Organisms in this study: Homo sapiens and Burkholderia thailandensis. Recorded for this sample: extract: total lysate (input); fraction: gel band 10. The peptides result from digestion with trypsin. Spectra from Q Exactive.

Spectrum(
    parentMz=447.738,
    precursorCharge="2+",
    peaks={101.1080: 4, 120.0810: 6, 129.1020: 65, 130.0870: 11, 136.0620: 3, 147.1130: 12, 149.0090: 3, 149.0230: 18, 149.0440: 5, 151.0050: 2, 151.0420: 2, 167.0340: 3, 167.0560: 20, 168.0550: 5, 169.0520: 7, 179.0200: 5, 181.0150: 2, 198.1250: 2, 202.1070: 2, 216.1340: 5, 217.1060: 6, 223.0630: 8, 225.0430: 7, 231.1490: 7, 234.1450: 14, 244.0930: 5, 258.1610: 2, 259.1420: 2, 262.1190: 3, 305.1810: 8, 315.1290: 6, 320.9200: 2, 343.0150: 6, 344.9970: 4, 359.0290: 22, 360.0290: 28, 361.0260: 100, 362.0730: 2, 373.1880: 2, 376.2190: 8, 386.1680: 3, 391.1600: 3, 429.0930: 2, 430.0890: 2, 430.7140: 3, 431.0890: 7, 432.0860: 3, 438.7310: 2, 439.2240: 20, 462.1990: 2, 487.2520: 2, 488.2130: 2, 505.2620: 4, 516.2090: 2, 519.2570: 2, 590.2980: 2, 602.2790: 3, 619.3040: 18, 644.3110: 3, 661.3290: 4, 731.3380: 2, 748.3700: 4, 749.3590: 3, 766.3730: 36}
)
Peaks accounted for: a1 101.1080, imm F 120.0810, y1-H2O 129.1020, y1-NH3 130.0870, y1 147.1130, y2-H2O 216.1340, y2 234.1450, b2-H2O 258.1610, b2-NH3 259.1420, y3 305.1810, int NEA 315.1290, b3-NH3 373.1880, y4 376.2190, int NEAA 386.1680, int FNE 391.1600, precursor-H2O(2+) 438.7310, precursor-NH3(2+) 439.2240, int FNEA 462.1990, y5-H2O 487.2520, y5 505.2620, b4 519.2570, b5 590.2980, y6-NH3 602.2790, y6 619.3040, b6 661.3290, b7-NH3 731.3380, b7 748.3700, y7 766.3730
Leading candidate: KFNEAASK
Match probability: 0.99
Modified residues: none
Chemical formula: C39H63N11O13
Protein's organism: Burkholderia thailandensis
Measured neutral mass: 893.461 Da
Order not fixed by the main ion series: none